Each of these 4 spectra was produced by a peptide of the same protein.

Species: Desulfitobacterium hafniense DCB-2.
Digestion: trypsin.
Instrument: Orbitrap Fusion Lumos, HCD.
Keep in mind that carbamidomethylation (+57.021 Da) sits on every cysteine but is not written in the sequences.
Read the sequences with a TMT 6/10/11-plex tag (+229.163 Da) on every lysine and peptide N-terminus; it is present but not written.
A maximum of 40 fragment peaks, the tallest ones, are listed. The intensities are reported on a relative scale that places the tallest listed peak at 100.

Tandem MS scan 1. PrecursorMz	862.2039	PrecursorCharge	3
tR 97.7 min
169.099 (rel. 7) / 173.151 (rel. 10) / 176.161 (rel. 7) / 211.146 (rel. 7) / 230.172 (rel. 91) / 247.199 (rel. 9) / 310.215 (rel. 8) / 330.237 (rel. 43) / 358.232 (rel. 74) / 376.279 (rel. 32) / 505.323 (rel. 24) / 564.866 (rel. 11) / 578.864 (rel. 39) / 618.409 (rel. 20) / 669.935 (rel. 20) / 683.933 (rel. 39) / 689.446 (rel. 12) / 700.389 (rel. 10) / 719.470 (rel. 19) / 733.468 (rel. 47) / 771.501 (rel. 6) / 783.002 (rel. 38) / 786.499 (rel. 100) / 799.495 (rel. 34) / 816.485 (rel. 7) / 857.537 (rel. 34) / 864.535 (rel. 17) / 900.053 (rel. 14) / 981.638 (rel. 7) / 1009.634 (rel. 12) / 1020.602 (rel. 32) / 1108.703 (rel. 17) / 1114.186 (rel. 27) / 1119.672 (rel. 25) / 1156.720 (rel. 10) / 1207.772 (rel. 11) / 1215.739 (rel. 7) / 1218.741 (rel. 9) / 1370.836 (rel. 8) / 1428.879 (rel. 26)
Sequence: QPGSTVKPLVVYAPALEK [0.99]
Identified fragments:
376.279  y1
505.323  y2
618.409  y3
689.446  y4
786.499  y5
857.537  y6
1020.602  y7
1119.672  y8
1218.741  y9
1428.879  y11
1114.186  y17++
358.232  b1
700.389  b5
1156.720  b7
578.864  b7++
683.933  b9++
733.468  b10++
783.002  b11++
864.535  b12++
900.053  b13++
330.237  a1
169.099  AP internal
211.146  PL internal
310.215  PLV internal
799.495  PGSTVK internal
230.172  whole tag

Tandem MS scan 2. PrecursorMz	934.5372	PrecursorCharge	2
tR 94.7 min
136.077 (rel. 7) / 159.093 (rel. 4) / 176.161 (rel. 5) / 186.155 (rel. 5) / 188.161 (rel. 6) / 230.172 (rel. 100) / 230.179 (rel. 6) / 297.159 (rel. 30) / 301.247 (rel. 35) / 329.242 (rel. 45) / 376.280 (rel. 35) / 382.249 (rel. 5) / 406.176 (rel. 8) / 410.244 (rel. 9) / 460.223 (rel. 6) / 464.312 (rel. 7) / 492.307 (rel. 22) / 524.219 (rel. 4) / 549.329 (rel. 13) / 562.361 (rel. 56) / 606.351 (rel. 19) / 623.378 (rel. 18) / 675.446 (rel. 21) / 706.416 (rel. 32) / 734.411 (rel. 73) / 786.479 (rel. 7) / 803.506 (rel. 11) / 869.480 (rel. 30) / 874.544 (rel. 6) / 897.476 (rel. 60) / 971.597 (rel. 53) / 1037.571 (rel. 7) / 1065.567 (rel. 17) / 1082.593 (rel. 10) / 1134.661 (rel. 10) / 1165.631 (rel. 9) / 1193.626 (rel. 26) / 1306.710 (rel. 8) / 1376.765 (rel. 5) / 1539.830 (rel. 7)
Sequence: VYGGQYPAQIWK [0.99]
Identified fragments:
376.280  y1
562.361  y2
675.446  y3
803.506  y4
874.544  y5
971.597  y6
1134.661  y7
1376.765  y10
1539.830  y11
329.242  b1
492.307  b2
549.329  b3
606.351  b4
734.411  b5
897.476  b6
1065.567  b8
1193.626  b9
1306.710  b10
786.479  y4-NH3
301.247  a1
464.312  a2
706.416  a5
869.480  a6
1037.571  a8
1165.631  a9
297.159  PAQ internal
406.176  YGGQ internal
410.244  PAQI internal
460.223  QYPA internal
136.077  imm(Y)
159.093  imm(W)
230.172  whole tag

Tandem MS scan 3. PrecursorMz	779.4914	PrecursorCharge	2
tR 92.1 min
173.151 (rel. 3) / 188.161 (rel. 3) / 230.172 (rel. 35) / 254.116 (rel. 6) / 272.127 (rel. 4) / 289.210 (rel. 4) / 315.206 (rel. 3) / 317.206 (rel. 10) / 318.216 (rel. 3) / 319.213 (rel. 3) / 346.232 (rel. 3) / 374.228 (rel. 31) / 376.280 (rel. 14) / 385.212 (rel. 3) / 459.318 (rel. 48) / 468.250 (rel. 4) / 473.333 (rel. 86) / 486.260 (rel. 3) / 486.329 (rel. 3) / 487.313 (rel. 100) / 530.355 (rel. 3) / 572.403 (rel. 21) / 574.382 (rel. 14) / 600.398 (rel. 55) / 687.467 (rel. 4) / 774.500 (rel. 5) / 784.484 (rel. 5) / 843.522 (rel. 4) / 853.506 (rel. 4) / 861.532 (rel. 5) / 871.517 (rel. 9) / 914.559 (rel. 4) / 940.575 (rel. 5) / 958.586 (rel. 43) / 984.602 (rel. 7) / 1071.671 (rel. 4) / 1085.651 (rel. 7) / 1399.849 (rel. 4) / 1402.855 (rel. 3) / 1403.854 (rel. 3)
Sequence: SGLIPSSLTPK [0.99]
Identified fragments:
376.280  y1
473.333  y2
574.382  y3
687.467  y4
774.500  y5
861.532  y6
958.586  y7
1071.671  y8
317.206  b1
374.228  b2
487.313  b3
600.398  b4
784.484  b6
871.517  b7
984.602  b8
1085.651  b9
843.522  y6-H2O
940.575  y7-H2O
853.506  b7-H2O
289.210  a1
346.232  a2
459.318  a3
572.403  a4
254.116  PSS-H2O internal
272.127  PSS internal
385.212  IPSS internal
486.260  PSSLT internal
230.172  whole tag

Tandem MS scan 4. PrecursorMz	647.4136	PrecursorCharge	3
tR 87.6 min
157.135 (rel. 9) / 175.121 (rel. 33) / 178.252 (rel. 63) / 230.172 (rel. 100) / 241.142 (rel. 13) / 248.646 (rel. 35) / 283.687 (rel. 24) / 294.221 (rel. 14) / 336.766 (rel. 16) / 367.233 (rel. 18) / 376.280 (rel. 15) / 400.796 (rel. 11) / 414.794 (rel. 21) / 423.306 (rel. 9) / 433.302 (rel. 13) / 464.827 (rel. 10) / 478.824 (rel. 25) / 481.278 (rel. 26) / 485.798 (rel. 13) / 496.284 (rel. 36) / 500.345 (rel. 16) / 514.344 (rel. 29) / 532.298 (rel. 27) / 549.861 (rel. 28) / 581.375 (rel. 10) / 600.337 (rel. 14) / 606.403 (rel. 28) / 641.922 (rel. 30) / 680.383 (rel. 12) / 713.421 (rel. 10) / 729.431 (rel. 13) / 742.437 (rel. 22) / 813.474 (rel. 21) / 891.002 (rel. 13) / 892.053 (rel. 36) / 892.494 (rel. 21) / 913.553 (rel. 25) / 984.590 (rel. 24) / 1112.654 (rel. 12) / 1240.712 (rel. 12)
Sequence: KLQQAALAIQLER [0.99]
Identified fragments:
175.121  y1
729.431  y6
913.553  y8
984.590  y9
1112.654  y10
1240.712  y11
294.221  b1++
414.794  b3++
478.824  b4++
514.344  b5++
549.861  b6++
606.403  b7++
641.922  b8++
230.172  whole tag

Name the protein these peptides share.
Penicillin-binding protein 1A (Dhaf_0235, B8G0N4).

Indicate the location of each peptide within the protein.
KLQQAALAIQLER (161-173), QPGSTVKPLVVYAPALEK (392-409), VYGGQYPAQIWK (634-645), SGLIPSSLTPK (676-686).

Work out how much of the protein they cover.
Coverage by residue: 54 of 880 (6%).